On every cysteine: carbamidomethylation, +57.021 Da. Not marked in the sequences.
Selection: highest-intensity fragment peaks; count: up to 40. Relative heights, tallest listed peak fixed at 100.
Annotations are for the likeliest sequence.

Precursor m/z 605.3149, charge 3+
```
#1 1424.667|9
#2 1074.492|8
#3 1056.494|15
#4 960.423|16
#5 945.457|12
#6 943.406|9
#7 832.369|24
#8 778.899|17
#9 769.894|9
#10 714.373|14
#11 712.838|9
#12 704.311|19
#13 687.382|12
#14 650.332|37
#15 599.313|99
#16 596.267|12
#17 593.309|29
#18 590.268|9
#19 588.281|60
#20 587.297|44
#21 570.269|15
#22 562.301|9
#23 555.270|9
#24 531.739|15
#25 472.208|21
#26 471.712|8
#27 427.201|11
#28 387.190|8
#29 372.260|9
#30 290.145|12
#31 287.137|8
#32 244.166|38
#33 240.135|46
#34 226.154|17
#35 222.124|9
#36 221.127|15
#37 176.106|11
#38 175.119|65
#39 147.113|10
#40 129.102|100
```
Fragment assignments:
  147.113 y1+
  244.166 y2+
  372.260 y3+
  687.382 y5+
  945.457 y7+
  650.332 y10++
  714.373 y11++
  778.899 y12++
  562.301 y13+++
  387.190 b3+
  129.102 y1-H2O+
  226.154 y2-H2O+
  1056.494 y8-H2O+
  769.894 y12-H2O++
  240.135 b2-H2O+
  555.270 b9-H2O++
  1424.667 b11-H2O+
  712.838 b11-H2O++
  599.313 prec-H2O+++
Sequences that fit:
- EKEKPKEEEWEKPK [0.99]
Modified residues: none
Elemental formula: C81H128N20O27
Matched intensity: 53%
Cleavages seen: 9 of 13

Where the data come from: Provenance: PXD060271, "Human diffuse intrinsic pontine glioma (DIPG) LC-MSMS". Species sampled: Homo sapiens. The study examines how H3.3K27M oncohistones drive CREB5/ID1 expression to sustain stem-like states in diffuse intrinsic pontine glioma (DIPG) cells, and how CREB5 works with the chromatin remodeler BRG1. This dataset is an anti-Flag immunoprecipitation mass spectrometry experiment in DIPG cells, comparing a Flag-tagged bait with an empty vector control. The sample: material: cells; extract: anti-Flag immunoprecipitation. Enzymatic digestion was performed using trypsin. Which instrument and fragmentation? Q Exactive HF and HCD.